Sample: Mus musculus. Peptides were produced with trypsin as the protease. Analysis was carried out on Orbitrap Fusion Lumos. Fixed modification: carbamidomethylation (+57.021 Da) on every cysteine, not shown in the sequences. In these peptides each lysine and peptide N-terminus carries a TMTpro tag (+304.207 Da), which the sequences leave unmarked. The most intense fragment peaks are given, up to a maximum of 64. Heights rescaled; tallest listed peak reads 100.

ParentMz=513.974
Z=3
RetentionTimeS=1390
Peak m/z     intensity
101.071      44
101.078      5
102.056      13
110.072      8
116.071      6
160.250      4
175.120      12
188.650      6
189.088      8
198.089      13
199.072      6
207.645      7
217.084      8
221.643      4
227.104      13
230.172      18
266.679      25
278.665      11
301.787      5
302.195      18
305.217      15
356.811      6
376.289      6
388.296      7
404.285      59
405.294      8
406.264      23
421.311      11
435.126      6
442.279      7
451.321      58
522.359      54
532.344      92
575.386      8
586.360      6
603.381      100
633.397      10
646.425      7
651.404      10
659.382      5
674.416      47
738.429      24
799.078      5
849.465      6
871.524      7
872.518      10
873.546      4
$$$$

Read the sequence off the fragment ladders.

Precursor: m/z 513.974; charge: 3+; neutral mass: 1538.900 Da.

The y ladder begins at 19.018 (water plus a proton) and is read from the C-terminus:
y1 451.321: +432.303 = K(+304.21)
y2 522.359: +71.038 = A
y3 651.404: +129.045 = E
y4 738.429: +87.025 = S
From the final y ion to the whole peptide (MH+): 801.48 = a gap that this step does not resolve

The b series goes from the N-terminus, and its starting value is a proton (1.007):
b1 404.285: +403.278 = V with the terminal +304.21
b2 532.344: +128.059 = Q
b3 603.381: +71.037 = A
b4 674.416: +71.035 = A

Joining the ladders at b 674.416 and y 738.429: 128.07 = Q

The peptide in the match is VQAAQSEAK, at 1538.891 Da by calculation.

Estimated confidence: 0.99
What each peak is: imm(Q) 101.071, imm(E) 102.056, SE-CO internal 189.088, SE-H2O internal 199.072, SE internal 217.084, cleaved tag 305.217, a1 376.289, b1 404.285, y1 451.321, y2 522.359, b2 532.344, a3 575.386, b3-NH3 586.360, b3 603.381, y3-H2O 633.397, a4 646.425, y3 651.404, b4 674.416, y4 738.429, y5-NH3 849.465